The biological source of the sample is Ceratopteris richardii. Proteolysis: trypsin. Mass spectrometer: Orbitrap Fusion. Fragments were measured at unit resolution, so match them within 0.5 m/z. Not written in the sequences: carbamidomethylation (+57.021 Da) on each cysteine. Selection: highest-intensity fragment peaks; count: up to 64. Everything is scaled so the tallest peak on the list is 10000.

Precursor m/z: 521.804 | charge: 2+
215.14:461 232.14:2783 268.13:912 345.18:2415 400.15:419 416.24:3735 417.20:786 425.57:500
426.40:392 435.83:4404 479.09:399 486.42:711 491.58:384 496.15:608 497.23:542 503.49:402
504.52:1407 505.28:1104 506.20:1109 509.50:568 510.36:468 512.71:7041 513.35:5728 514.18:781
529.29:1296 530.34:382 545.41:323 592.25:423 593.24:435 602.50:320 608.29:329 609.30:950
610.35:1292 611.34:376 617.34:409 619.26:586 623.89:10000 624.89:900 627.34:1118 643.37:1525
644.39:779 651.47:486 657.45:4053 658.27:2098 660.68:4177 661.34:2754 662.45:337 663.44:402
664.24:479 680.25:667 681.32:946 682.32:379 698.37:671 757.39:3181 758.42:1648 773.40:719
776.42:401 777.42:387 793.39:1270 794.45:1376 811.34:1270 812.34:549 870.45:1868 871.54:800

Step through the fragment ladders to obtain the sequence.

With a charge of 2+, the precursor at m/z 521.804 amounts to 1041.593 Da as a neutral molecule.

y fragments, read from the C-terminus, starting with one water and one proton (19.018):
y2 232.14: +213.12 = maybe G + R, or N + V; order not shown
y3 345.18: +113.04 = L/I
y4 416.24: +71.06 = A
y5 529.29: +113.05 = L/I
y6 643.37: +114.08 = N
y7 757.39: +114.02 = N
y8 870.45: +113.06 = L/I
Going from the last y ion to the whole peptide (MH+): 172.15 = maybe A + T, or D + G; order not shown

Starting from a proton (1.007), the b series reads from the N-terminus:
b? 400.15: +399.14 = unidentified residues
b? 627.34: +227.19 = maybe A + R, or K/Q + V, or L/I + N; order not shown
b? 698.37: +71.03 = A
b? 811.34: +112.97 = L/I
Last b ion to MH+ minus water: 213.25 = maybe G + R, or N + V; order not shown

These steps get as far as [172.15]LNNLAL[213.12], leaving the gaps open. L is written for L/I.

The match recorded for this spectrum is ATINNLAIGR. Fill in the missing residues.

The gap of 172.15 is AT, calculated 172.085.
The gap of 213.12 is GR, calculated 213.123.
Calculated mass 1041.593 Da; observed 1041.593 Da.

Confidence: 0.99
Assigned peaks: y2-17 = 215.14, y2 = 232.14, b3-18 = 268.13, y3 = 345.18, b4 = 400.15, y4 = 416.24, y4 iso1 = 417.20, y8^2 = 435.83, b5-18 = 496.15, p-18^2 = 512.71, y5 = 529.29, y5 iso1 = 530.34, b6-18 = 609.30, b6-17 = 610.35, b6-17 iso1 = 611.34, b6 = 627.34, y6 = 643.37, y6 iso1 = 644.39, b7-18 = 680.25, b7-17 = 681.32, b7-17 iso1 = 682.32, b7 = 698.37, y7 = 757.39, y7 iso1 = 758.42, b8-18 = 793.39, b8-17 = 794.45, b8 = 811.34, b8 iso1 = 812.34, y8 = 870.45, y8 iso1 = 871.54